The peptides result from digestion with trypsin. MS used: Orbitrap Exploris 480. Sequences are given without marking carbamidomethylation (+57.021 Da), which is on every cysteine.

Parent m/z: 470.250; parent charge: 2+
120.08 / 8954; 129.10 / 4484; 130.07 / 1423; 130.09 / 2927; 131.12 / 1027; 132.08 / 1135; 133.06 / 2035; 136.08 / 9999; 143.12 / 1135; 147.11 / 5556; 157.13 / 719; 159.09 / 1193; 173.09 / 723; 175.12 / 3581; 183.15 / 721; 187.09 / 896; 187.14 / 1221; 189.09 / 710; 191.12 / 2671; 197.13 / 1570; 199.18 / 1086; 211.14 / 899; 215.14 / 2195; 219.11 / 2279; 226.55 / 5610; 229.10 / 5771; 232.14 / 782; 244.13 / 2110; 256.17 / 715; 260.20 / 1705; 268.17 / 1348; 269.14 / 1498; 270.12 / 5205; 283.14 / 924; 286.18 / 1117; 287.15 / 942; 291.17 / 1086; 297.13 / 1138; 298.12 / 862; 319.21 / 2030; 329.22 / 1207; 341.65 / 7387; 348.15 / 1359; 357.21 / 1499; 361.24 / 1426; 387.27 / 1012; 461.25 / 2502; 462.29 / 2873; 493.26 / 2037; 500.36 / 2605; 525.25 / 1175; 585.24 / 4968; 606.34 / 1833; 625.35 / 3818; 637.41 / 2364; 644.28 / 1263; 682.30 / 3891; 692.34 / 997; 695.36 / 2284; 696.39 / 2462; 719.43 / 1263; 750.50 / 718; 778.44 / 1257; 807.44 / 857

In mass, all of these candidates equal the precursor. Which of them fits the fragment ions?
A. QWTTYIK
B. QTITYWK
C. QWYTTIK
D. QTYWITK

Which one? C, QWYTTIK. Matched b and y ion counts: 3 for A, 1 for B, 5 for C and 3 for D.

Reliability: confident, 99%
Fragment ions: y1-H2O 129.10 | y1-NH3 130.09 | imm Y 136.08 | y1 147.11 | imm W 159.09 | y2 260.20 | a2 287.15 | b2-H2O 297.13 | b2-NH3 298.12 | y3 361.24 | precursor-H2O^2 461.25 | y4 462.29 | y5 625.35
Probable co-eluting peptide: FAIITTSGK, 2+, precursor 469.27. Ions: b2 219.11 | y3 291.17 | y5 493.26 | y6 606.34 | y7 719.43